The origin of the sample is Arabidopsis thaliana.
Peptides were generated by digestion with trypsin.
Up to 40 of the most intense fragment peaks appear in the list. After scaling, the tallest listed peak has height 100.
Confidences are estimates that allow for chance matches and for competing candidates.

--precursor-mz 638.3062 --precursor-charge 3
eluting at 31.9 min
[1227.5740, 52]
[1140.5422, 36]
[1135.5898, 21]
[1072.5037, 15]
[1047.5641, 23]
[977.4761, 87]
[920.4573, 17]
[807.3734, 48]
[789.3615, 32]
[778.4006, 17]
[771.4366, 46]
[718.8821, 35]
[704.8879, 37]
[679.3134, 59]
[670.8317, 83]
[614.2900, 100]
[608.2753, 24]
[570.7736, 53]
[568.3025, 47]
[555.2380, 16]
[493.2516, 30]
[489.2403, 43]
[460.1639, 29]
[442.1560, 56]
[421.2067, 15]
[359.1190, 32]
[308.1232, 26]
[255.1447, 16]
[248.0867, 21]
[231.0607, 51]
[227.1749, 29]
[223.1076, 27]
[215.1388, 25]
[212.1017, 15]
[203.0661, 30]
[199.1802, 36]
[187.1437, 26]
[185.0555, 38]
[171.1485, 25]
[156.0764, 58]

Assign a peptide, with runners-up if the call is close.
1. DDQTLLSYGLQADHTVH: high, 99%

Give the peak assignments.
  156.0764 y1
  187.1437 internal TL-CO
  199.1802 internal LL-CO
  203.0661 a2
  215.1388 internal TL
  227.1749 internal LL
  231.0607 b2
  255.1447 y2
  308.1232 internal SYG
  359.1190 b3
  421.2067 internal LSYG
  442.1560 b4-H2O
  460.1639 b4
  489.2403 y9^2
  493.2516 y4
  555.2380 b5-H2O
  570.7736 y10^2
  608.2753 y5
  614.2900 y11^2
  670.8317 y12^2
  679.3134 y6
  789.3615 y7-H2O
  807.3734 y7
  920.4573 y8
  977.4761 y9
  1140.5422 y10
  1227.5740 y11

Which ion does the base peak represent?
m/z 614.2900, ion y11^2, the last 11 residues (SYGLQADHTVH), charge 2+.

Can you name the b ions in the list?
b2, b3 and b4.